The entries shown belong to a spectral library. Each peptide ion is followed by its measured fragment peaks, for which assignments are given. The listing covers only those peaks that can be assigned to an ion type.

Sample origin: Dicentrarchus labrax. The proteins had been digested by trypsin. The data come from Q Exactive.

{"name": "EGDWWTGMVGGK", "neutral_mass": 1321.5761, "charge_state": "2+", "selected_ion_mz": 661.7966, "mz_array": [102.056, 129.102, 130.087, 147.113, 159.077, 159.092, 187.071, 204.134, 261.156, 284.087, 360.224, 548.287, 649.334, 835.413], "intensity_array": [20, 46, 22, 34, 39, 100, 21, 31, 60, 19, 30, 45, 70, 43], "ion": ["a1", "y1-H2O", "y1-NH3", "y1", "a2", "imm(W)", "b2", "y2", "y3", "b3-H2O", "y4", "y6", "y7", "y8"]}
Reliability: 99%

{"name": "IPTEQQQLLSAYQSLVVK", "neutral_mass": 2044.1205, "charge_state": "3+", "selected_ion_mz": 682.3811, "mz_array": [147.113, 173.129, 183.113, 183.149, 199.180, 201.123, 211.144, 227.175, 246.181, 292.129, 300.191, 456.209, 545.366, 569.292, 673.423, 697.349, 825.409, 836.487, 907.524, 938.495, 994.554, 1107.641], "intensity_array": [26, 18, 32, 19, 34, 31, 19, 35, 17, 22, 17, 14, 41, 30, 30, 30, 100, 54, 31, 58, 88, 16], "ion": ["y1", "y3++", "internal LS-H2O", "a2", "internal LL-CO", "internal LS", "b2", "internal LL", "y2", "internal YQ", "internal SLV", "internal PTEQ", "y5", "b5", "y6", "b6", "b7", "y7", "y8", "b8", "y9", "y10"]}
Reliability: 99%

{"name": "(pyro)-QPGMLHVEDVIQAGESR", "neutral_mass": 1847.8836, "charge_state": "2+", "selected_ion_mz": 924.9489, "mz_array": [158.092, 175.119, 209.140, 223.156, 237.135, 238.119, 251.150, 262.151, 341.219, 397.154, 448.215, 481.205, 510.237, 519.253, 619.303, 647.300, 670.333, 718.369, 746.366, 760.396, 859.464, 875.408, 916.443, 974.491, 990.434, 1085.521, 1089.500, 1103.532, 1330.648, 1339.663, 1401.690, 1587.750], "intensity_array": [9, 18, 10, 8, 14, 11, 8, 32, 21, 38, 17, 6, 12, 25, 28, 80, 14, 18, 27, 28, 42, 15, 9, 31, 34, 11, 18, 100, 8, 50, 7, 8], "ion": ["y1-NH3", "y1", "internal HV-CO", "internal LH-CO", "internal HV", "a3", "internal LH", "y2", "internal VIQ", "b4", "y4", "internal HVED", "b5", "y5", "a6", "b6", "y12++", "y13-NH3++", "b7", "y7", "y8", "b8", "precursor-NH3++", "y9", "b9", "y10-H2O", "b10", "y10", "b12", "y12", "b13", "b15"]}
Reliability: 99%

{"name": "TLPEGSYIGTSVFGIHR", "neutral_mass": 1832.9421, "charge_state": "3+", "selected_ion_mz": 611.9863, "mz_array": [136.076, 175.119, 187.144, 199.108, 205.097, 215.139, 227.102, 284.124, 312.178, 315.180, 371.155, 482.283, 534.217, 629.351, 647.299, 728.419, 815.451, 916.498, 973.522, 1086.605, 1249.671], "intensity_array": [96, 34, 100, 18, 9, 18, 19, 18, 13, 8, 9, 37, 18, 67, 11, 16, 19, 10, 54, 16, 13], "ion": ["imm(Y)", "y1", "a2", "internal PE-CO", "internal FG", "b2", "internal PE", "internal PEG", "y2", "y5++", "internal PEGS", "y4", "internal PEGSY", "y5", "internal PEGSYI", "y6", "y7", "y8", "y9", "y10", "y11"]}
Reliability: 99%

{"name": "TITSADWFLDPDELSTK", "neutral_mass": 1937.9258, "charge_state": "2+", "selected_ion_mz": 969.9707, "mz_array": [147.113, 159.092, 171.076, 187.144, 189.087, 215.139, 248.160, 274.103, 302.113, 316.187, 335.192, 342.130, 375.150, 385.208, 448.276, 455.213, 456.245, 457.156, 571.273, 577.318, 589.283, 757.351, 771.388, 789.398, 886.412, 904.424, 1017.508, 1164.579, 1350.656, 1465.687, 1536.722, 1724.801], "intensity_array": [7, 13, 7, 52, 8, 37, 5, 5, 6, 8, 18, 9, 19, 5, 9, 6, 6, 5, 5, 17, 5, 5, 5, 100, 5, 32, 34, 36, 14, 11, 5, 6], "ion": ["y1", "imm(W)", "internal TS-H2O", "a2", "internal TS", "b2", "y2", "internal SAD", "internal DW", "b3", "y3", "internal PDE", "internal TSAD", "b4-H2O", "y4", "internal PDEL", "b5-H2O", "internal DPDE", "b6-H2O", "y5", "b6", "b7-H2O", "y7-H2O", "y7", "y8-H2O", "y8", "y9", "y10", "y11", "y12", "y13", "y15"]}
Reliability: 99%

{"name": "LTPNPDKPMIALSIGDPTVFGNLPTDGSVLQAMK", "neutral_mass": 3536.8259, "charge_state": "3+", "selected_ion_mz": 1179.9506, "mz_array": [278.153, 280.165, 298.176, 314.135, 319.140, 341.182, 349.190, 424.182, 477.249, 552.278, 573.797, 590.333, 682.359, 689.402, 833.455, 948.481, 1049.523, 1107.587, 1128.570, 1146.583, 1259.668, 1291.709, 1360.731, 1373.709, 1378.742, 1430.731, 1491.823, 1577.799, 1663.872, 1874.970], "intensity_array": [5, 9, 6, 5, 7, 13, 10, 5, 9, 11, 8, 14, 7, 5, 23, 7, 5, 6, 5, 100, 13, 8, 5, 7, 5, 26, 6, 26, 22, 7], "ion": ["y2", "internal PTV-H2O", "internal PTV", "internal DPT", "internal FGN", "internal PDK", "y3", "internal PNPD", "y4", "internal PNPDK", "y11++", "y5", "internal PDKPMI", "y6", "y8", "y9", "y10", "b10", "y11-H2O", "y11", "y12", "b12", "b13-H2O", "y13", "b13", "y14", "b14", "y15", "b16", "y18"]}
Reliability: 99%